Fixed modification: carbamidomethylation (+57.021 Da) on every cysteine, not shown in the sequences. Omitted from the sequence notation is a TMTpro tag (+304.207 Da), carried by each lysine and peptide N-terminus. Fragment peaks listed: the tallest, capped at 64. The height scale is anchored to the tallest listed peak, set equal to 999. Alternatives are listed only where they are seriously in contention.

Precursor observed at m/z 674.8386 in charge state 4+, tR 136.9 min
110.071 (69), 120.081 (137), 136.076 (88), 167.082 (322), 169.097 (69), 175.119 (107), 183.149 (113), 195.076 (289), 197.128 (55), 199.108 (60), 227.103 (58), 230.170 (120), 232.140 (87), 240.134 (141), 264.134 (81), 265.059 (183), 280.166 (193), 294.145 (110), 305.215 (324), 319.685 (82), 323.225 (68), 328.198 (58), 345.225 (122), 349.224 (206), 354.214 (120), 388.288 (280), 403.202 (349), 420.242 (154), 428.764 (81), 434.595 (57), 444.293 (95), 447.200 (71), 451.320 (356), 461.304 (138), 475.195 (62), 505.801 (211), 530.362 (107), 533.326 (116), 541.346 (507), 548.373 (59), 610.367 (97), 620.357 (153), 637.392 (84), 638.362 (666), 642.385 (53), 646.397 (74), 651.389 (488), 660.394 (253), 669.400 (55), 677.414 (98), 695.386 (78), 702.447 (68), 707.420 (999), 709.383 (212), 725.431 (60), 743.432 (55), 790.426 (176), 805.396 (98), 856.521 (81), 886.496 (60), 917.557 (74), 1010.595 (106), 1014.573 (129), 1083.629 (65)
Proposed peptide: DLSTS(ph)PKPS(ph)PIPS(ph)PVLGR
Confidence in the match: leaning, 80%
Lower-ranked matches: DLST(ph)SPKPS(ph)PIPS(ph)PVLGR - doubtful, 15%
The peaks do not settle the modification site.
Taxon: Homo sapiens | Precursor neutral mass: 2695.325 Da
Explained peaks for the leading candidate: 175.119 (y1); 232.140 (y2); 305.215 (tag ion); 328.198 (y3-NH3); 345.225 (y3); 354.214 (y7-H3PO4 2+); 403.202 (y7 2+); 420.242 (b1); 444.293 (y4); 475.195 (int(PS(ph)PI)); 533.326 (b2); 541.346 (y5); 610.367 (y6-H3PO4); 620.357 (b3); 660.394 (b7-H3PO4 2+); 707.420 (y7-H3PO4); 709.383 (b7 2+); 790.426 (b5-H3PO4); 805.396 (y7); 917.557 (y9-H3PO4)

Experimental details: Sampled organism(s): Homo sapiens. Sample details: material: cortical organoids. The protease used was trypsin. MS/MS on Orbitrap Fusion Lumos, fragmentation by HCD.